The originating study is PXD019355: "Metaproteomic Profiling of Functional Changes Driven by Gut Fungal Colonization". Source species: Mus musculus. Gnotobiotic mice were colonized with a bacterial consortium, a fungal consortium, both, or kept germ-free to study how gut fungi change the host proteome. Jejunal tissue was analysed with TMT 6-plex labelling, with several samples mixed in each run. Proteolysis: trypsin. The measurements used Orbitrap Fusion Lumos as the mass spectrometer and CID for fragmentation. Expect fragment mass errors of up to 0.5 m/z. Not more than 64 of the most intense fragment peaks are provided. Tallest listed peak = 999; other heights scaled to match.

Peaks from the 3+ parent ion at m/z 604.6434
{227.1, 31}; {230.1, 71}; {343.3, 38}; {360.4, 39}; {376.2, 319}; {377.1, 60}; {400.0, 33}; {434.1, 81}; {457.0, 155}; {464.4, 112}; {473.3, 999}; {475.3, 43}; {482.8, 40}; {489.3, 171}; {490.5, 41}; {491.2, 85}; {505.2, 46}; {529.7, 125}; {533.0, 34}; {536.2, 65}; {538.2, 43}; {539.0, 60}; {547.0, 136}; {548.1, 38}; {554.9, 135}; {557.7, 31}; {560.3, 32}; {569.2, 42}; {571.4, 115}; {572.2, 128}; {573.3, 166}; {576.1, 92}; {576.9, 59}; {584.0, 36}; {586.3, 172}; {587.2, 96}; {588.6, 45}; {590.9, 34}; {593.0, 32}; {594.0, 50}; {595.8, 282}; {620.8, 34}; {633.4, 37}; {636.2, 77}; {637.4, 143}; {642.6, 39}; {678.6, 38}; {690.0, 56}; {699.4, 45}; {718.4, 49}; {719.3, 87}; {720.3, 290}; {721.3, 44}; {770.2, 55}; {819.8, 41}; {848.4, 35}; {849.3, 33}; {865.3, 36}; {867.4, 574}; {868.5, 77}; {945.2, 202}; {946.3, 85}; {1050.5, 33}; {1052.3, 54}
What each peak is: y5 572.2, y6 +F 719.3, y7 +E 848.4, y8 +P 945.2, y8^2 473.3, b1 +(tmt)-L 343.3, b4 +VDY 720.3, b5 +F 867.4, b6^2 +P 482.8, b8^2 +EF 620.8, y9^2 or b7^2 547.0, b4 iso1 721.3, b5 iso1 868.5, y8 iso1 946.3
Top candidate: (tmt)-LVDYFPEFDGPQR, 0.99
Formula: C82[13C]4H123N18[15N]O24 | Theoretical neutral mass: 1810.9093 Da | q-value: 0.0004 | Protein: Guanine nucleotide-binding protein subunit alpha-11 (Gna11, P21278) | Residues: 288-300 | Protein's organism: Mus musculus